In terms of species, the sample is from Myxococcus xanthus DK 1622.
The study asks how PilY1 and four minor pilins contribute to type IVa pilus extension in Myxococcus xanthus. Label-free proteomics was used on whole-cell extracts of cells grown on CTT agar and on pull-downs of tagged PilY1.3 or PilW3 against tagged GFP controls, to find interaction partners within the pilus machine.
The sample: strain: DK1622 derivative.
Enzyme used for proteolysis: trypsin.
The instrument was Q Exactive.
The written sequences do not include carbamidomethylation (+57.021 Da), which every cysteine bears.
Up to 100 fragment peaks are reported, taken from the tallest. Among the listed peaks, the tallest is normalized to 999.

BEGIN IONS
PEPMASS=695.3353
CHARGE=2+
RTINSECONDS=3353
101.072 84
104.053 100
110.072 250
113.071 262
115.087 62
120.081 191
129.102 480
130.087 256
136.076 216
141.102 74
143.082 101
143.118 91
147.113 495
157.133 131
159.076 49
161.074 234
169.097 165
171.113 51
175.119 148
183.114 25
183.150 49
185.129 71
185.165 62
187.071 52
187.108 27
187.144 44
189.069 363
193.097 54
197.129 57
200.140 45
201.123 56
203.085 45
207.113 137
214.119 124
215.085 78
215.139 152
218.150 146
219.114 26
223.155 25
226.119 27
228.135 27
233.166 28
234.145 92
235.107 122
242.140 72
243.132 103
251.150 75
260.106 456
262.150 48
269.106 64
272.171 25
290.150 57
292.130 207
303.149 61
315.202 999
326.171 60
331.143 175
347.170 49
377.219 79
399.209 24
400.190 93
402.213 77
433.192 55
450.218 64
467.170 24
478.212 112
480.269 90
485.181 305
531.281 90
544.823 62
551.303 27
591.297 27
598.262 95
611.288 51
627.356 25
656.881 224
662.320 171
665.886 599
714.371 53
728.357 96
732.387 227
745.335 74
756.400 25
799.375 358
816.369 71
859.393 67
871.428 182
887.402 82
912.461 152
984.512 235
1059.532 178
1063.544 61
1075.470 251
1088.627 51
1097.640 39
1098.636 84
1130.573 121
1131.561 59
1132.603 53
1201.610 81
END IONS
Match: GMAAFIHMTDPAK (prob. 99%)
PTMs: none | Calculated monoisotopic mass: 1388.6581 Da | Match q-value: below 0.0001 | Observed mass: 1388.656 Da | Order not shown by the fragments: G1-M2, T9-D10
Annotated peaks: 315.20 y_3+, 147.11 y_1+, 129.10 y_1-H2O+, 260.11 b_3+, 189.07 b_2+, 799.38 y_7+, 485.18 internal HMTD, 130.09 y_1-NH3+, 1075.47 b_10+, 110.07 immonium H, 161.07 a_2+, 120.08 immonium F, 1059.53 y_9+, 331.14 b_4+, 662.32 y_6+, 169.10 internal PA, 912.46 y_8+, 218.15 y_2+, 1130.57 y_10+, 478.21 b_5+, 143.08 internal AA, 104.05 immonium M, 728.36 b_7+, 400.19 y_7++, 531.28 y_5+, 1201.61 y_11+, 251.15 internal IH, 141.10 internal PA-CO, 859.39 b_8+, 450.22 a_5+, 269.11 internal HM, 115.09 internal AA-CO, 303.15 a_4+, 290.15 internal AAF, 201.12 y_2-NH3+, 200.14 y_2-H2O+, 203.09 internal MA, 591.30 b_6+, 219.11 internal AF, 223.16 internal IH-CO